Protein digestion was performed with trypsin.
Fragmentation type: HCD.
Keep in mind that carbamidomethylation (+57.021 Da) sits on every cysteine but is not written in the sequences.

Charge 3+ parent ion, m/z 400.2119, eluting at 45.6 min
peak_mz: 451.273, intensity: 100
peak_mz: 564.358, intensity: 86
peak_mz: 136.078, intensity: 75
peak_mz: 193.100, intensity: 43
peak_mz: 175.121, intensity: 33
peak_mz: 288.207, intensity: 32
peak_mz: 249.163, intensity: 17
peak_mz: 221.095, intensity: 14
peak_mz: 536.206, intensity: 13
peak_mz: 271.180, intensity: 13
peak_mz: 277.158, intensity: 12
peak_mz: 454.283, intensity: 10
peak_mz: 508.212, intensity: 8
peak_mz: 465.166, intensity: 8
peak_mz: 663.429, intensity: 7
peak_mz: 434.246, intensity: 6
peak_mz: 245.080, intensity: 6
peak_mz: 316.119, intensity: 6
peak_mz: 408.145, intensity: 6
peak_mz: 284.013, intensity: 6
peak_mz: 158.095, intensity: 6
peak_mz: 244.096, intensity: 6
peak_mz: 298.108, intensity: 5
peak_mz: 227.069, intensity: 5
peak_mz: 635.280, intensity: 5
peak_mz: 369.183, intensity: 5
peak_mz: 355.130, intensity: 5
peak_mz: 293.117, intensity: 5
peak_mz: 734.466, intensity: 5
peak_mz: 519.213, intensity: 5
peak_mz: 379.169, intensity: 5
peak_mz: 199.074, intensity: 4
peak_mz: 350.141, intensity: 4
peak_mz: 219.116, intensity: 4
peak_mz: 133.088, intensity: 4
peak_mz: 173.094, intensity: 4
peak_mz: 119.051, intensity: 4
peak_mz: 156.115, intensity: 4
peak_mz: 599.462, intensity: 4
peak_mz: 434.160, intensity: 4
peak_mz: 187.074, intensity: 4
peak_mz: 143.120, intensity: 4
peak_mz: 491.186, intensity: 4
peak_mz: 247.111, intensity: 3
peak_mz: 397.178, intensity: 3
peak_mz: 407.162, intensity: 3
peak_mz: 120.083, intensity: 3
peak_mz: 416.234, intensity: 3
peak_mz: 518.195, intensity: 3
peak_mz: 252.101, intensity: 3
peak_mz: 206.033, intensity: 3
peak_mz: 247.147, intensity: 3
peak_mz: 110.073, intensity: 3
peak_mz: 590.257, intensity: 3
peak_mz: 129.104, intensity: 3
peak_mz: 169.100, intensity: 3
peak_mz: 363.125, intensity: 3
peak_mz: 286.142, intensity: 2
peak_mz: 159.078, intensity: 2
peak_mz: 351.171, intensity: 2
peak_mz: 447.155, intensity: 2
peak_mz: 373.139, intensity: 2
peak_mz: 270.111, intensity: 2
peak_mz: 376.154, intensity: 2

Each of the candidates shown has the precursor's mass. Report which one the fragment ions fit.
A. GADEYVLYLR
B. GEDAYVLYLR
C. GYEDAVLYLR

Which one? C, GYEDAVLYLR. b and y ions that find a matching peak: 8 for A, 8 for B and 10 for C.

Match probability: 99%
Annotated peaks:
136.078 → immonium Y
158.095 → y1-NH3
159.078 → internal DA-CO
175.121 → y1
187.074 → internal DA
193.100 → a2
221.095 → b2
227.069 → internal ED-H2O
245.080 → internal ED
249.163 → internal LY-CO
271.180 → y2-NH3
277.158 → internal LY
286.142 → internal DAV
288.207 → y2
293.117 → internal YE
298.108 → internal EDA-H2O
316.119 → internal EDA
350.141 → b3
408.145 → internal YED
434.246 → y3-NH3
447.155 → b4-H2O
451.273 → y3
465.166 → b4
508.212 → a5
518.195 → b5-H2O
536.206 → b5
564.358 → y4
635.280 → b6
663.429 → y5
734.466 → y6